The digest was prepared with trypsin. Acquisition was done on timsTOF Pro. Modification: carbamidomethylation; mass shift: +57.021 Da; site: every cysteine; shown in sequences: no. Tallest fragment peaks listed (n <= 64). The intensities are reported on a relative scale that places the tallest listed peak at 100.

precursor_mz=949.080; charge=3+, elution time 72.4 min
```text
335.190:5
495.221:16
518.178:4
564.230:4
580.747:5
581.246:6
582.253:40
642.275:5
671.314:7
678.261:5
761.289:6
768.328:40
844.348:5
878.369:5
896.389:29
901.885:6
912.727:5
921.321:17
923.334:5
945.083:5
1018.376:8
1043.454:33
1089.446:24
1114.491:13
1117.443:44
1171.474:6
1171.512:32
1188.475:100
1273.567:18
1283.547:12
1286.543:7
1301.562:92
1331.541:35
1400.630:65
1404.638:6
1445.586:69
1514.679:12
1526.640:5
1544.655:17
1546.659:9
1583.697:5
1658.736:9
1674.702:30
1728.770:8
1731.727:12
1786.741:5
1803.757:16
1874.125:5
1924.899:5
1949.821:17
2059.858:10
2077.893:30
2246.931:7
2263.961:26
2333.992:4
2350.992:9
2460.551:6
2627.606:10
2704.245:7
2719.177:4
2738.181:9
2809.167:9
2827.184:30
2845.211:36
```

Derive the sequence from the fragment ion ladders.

The precursor at m/z 949.080 with charge 3+ has a neutral mass of 2844.218 Da.

y ions in order from the C-terminus, measured from water plus a proton (19.018):
y(n) 335.190: +316.172 = a gap, left open
y(n) 495.221: +160.031 = C(+57.02)
y(n) 582.253: +87.032 = S
y(n) 768.328: +186.075 = W
y(n) 896.389: +128.061 = Q
y(n) 1043.454: +147.065 = F
y(n) 1114.491: +71.037 = A
y(n) 1171.512: +57.021 = G
y(n) 1331.541: +160.029 = C(+57.02)
y(n) 1445.586: +114.045 = N
y(n) 1544.655: +99.069 = V
y(n) 1728.770: +184.115 = a gap that could be A + L/I
y(n) 1924.899: +196.129 = a gap that could be P + V
Mass difference, last y ion to MH+: 920.33 = a gap, left open

The b-ion series, read from the N-terminus, with a start of 1.007 (one proton):
b(n) 761.289: +760.282 = a gap, left open
b(n) 921.321: +160.032 = C(+57.02)
b(n) 1018.376: +97.055 = P
b(n) 1117.443: +99.067 = V
b(n) 1188.475: +71.032 = A
b(n) 1301.562: +113.087 = L/I
b(n) 1400.630: +99.068 = V
b(n) 1514.679: +114.049 = N
b(n) 1674.702: +160.023 = C(+57.02)
b(n) 1731.727: +57.025 = G
b(n) 1949.821: +218.094 = a gap that could be A + F
b(n) 2077.893: +128.072 = Q
b(n) 2263.961: +186.068 = W
b(n) 2350.992: +87.031 = S

Combined: <gap 760.282>CPVALVNCGAFQWSC<gap 316.172>. These steps give only the mass of each gap. L stands for leucine or isoleucine, which have the same mass.

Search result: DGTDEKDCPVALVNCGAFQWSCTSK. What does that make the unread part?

The gap of 760.282 is DGTDEKD, calculated 760.288.
The gap of 316.172 is TSK, calculated 316.175.
Peptide mass: 2844.215 Da (calculated).

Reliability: 99%
Interpreted peaks: 1188.48 is b11; 1301.56 is b12; 1445.59 is y12; 1400.63 is b13; 1117.44 is b10; 582.25 is y5; 768.33 is y6; 2845.21 is precursor; 1331.54 is y11; 1043.45 is y8; 1171.51 is y10; 1674.70 is b15; 2077.89 is b19; 896.39 is y7; 2263.96 is b20; 1089.45 is a10; 1273.57 is a12; 1544.66 is y13; 921.32 is b8; 1949.82 is b18; 495.22 is y4; 1114.49 is y9; 1514.68 is b14; 1283.55 is b12-H2O; 1731.73 is b16; 2059.86 is b19-H2O; 2350.99 is b21; 1018.38 is b9; 1728.77 is y15; 2246.93 is b20-NH3; 901.89 is b17(2+); 761.29 is b7; 878.37 is y7-H2O; 642.28 is b12-H2O(2+); 1924.90 is y17; 335.19 is y3; 1526.64 is y13-H2O; 2333.99 is b21-NH3